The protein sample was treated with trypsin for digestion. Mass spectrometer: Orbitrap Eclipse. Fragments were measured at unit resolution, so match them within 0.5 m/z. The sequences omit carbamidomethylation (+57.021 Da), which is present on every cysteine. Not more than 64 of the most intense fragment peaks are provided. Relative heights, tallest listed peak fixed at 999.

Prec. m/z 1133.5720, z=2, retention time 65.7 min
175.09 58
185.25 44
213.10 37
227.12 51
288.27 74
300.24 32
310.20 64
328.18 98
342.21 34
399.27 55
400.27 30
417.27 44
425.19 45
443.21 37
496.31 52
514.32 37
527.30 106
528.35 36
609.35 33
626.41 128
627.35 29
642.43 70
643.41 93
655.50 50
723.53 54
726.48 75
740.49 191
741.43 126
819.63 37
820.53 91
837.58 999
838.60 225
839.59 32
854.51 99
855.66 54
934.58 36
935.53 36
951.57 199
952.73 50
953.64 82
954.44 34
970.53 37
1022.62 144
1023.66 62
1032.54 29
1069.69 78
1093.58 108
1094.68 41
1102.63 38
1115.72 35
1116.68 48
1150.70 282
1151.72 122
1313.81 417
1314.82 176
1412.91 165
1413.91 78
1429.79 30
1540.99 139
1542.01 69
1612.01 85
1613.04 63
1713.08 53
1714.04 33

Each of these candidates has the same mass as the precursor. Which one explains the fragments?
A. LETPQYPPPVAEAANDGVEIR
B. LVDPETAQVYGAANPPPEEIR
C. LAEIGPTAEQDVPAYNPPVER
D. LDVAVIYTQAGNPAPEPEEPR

B
Ion matches (b and y): 4 for A, 24 for B, 2 for C and 6 for D.

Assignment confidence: high
Explained peaks: 175.09 y1, 288.27 y2, 417.27 y3, 643.41 y5, 740.49 y6, 837.58 y7, 951.57 y8, 1022.62 y9, 1093.58 y10, 1150.70 y11, 1313.81 y12, 1412.91 y13, 1540.99 y14, 1612.01 y15, 1713.08 y16, 328.18 b3, 655.50 b6, 726.48 b7, 854.51 b8, 953.64 b9, 1116.68 b10, 1429.79 b14, 399.27 y3-H2O, 626.41 y5-NH3, 723.53 y6-NH3, 819.63 y7-H2O, 820.53 y7-NH3, 934.58 y8-NH3, 310.20 b3-H2O, 185.25 a2, 300.24 a3, 838.60 y7+i, 855.66 b8+i, 952.73 y8+i, 954.44 b9+i, 1023.66 y9+i, 1094.68 y10+i, 1151.72 y11+i, 1314.82 y12+i, 1413.91 y13+i, 1542.01 y14+i, 1613.04 y15+i, 1714.04 y16+i